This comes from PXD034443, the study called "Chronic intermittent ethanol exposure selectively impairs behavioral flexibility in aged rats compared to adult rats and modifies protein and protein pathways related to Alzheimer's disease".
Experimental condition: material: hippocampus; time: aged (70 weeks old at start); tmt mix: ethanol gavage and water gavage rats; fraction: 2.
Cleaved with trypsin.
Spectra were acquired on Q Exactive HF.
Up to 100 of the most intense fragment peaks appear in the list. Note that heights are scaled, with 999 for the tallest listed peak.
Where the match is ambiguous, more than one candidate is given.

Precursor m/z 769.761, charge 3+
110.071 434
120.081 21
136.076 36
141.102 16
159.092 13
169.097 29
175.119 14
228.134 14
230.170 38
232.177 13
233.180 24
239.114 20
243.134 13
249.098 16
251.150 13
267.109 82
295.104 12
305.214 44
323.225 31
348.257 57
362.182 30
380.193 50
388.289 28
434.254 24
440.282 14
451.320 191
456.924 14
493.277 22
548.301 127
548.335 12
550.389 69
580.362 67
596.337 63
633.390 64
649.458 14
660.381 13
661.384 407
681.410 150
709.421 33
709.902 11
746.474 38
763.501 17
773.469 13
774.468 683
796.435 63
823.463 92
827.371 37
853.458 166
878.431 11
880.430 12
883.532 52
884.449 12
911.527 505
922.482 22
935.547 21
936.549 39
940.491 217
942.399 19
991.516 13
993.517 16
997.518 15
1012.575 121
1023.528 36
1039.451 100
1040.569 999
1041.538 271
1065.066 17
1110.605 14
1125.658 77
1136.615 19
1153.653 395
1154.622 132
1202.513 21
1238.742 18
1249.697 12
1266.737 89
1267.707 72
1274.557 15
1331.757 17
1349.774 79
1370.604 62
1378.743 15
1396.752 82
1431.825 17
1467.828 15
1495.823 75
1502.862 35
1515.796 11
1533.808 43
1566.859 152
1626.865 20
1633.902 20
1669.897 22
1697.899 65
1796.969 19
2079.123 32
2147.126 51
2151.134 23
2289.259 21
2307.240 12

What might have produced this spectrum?
(tmtpro)-ENIIHELLTSGDTEK(tmtpro)
Assignment confidence: almost certain, 99%
Also possible: none close

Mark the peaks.
110.071 [imm H] | 228.134 [internal NI] | 239.114 [internal HE-28] | 243.134 [internal EL] | 249.098 [internal HE-18] | 251.150 [internal IH] | 267.109 [internal HE] | 305.214 [whole tag] | 362.182 [internal IHE-18] | 380.193 [internal IHE] | 434.254 [b1] | 451.320 [y1] | 493.277 [internal IIHE] | 548.301 [b2] | 580.362 [y2] | 633.390 [a3] | 661.384 [b3] | 681.410 [y3] | 746.474 [a4] | 774.468 [b4] | 796.435 [y4] | 853.458 [y5] | 883.532 [a5] | 911.527 [b5] | 922.482 [y6-18] | 940.491 [y6] | 1012.575 [a6] | 1040.569 [b6] | 1041.538 [y7] | 1125.658 [a7] | 1153.653 [b7] | 1154.622 [y8] | 1238.742 [a8] | 1266.737 [b8] | 1267.707 [y9] | 1349.774 [b9-18] | 1378.743 [y10-18] | 1396.752 [y10] | 1515.796 [y11-18] | 1533.808 [y11] | 1626.865 [b12]
Further peaks fit a co-eluting peptide: (tmtpro)-YQLNLPAYPDTEC(cam)VYR/3 at m/z 769.39, with 175.119 [y1] | 596.337 [b2] | 709.421 [b3] | 823.463 [b4] | 827.371 [y6] | 936.549 [b5] | 942.399 [y7] | 1039.451 [y8] | 1202.513 [y9] | 1370.604 [y11]